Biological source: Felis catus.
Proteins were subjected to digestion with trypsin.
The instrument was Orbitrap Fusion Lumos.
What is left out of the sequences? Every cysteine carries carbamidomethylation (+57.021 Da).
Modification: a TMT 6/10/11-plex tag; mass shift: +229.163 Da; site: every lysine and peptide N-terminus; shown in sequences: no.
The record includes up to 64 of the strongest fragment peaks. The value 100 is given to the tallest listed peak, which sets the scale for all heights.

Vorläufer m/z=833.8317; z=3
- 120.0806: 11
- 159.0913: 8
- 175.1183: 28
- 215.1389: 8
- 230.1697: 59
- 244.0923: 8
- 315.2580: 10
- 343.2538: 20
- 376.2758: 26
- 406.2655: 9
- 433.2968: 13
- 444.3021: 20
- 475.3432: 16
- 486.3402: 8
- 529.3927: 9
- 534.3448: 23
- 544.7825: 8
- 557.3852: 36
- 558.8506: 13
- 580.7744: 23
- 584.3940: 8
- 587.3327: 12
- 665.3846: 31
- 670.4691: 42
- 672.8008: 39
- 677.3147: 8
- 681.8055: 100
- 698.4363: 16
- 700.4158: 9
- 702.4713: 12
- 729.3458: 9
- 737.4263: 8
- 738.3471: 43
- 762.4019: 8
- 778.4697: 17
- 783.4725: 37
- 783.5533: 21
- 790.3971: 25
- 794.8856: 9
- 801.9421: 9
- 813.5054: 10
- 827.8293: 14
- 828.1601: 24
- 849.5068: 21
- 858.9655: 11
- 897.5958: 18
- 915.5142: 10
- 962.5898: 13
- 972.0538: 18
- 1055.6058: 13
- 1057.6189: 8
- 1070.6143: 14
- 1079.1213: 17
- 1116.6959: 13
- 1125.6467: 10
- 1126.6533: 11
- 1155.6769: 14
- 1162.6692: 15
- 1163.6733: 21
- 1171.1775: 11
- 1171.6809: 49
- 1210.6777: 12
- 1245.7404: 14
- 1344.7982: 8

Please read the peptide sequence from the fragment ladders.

Precursor neutral mass is 2498.473 Da (m/z 833.8317, charge state 3+).

y series, read from the C-terminus, beginning at water plus a proton (19.018):
y1 175.1183: +156.1005 = R
y 486.3402: +311.2219 = an unassigned stretch
y 1116.6959: +630.3557 = an unassigned stretch
y 1245.7404: +129.0445 = E
y 1344.7982: +99.0578 = V
From the final y ion to the whole peptide (MH+): 1154.68 = an unassigned stretch

b ions read from the N-terminal end; the starting point is a proton (1.007):
b1 343.2538: +342.2465 = L/I with the terminal +229.16
b2 444.3021: +101.0483 = T
b3 557.3852: +113.0831 = L/I
b4 670.4691: +113.0839 = L/I
b5 783.5533: +113.0842 = L/I
b6 897.5958: +114.0425 = N
b8 1155.6769: +258.0811 = a gap consistent with E + E

These steps get as far as LTLLLN(258.0811 Da)VE(630.3557 Da)(311.2219 Da)R, leaving the gaps open. L is written for L/I.

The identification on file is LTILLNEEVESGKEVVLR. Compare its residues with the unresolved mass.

The gap of 258.0811 is EE, calculated 258.085.
The gap of 630.3557 is SGK[+229.1629]E, calculated 630.354.
The gap of 311.2219 is VVL, calculated 311.221.
The peptide's calculated mass is 2498.473 Da.

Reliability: confident
Interpreted peaks: y_1 = 175.1183, y_4 = 486.3402, y_8 = 1116.6959, y_8^2+ = 558.8506, y_9 = 1245.7404, y_10 = 1344.7982, y_11^2+ = 737.4263, y_12^2+ = 801.9421, y_13^2+ = 858.9655, y_14^2+ = 915.5142, y_15^2+ = 972.0538, y_17^2+ = 1079.1213, b_1 = 343.2538, b_2 = 444.3021, b_3 = 557.3852, b_4 = 670.4691, b_5 = 783.5533, b_6 = 897.5958, b_8 = 1155.6769, y_17-NH3^2+ = 1070.6143, a_1 = 315.2580, a_3 = 529.3927, prec-H2O^3+ = 827.8293, prec-NH3^3+ = 828.1601, whole tag = 230.1697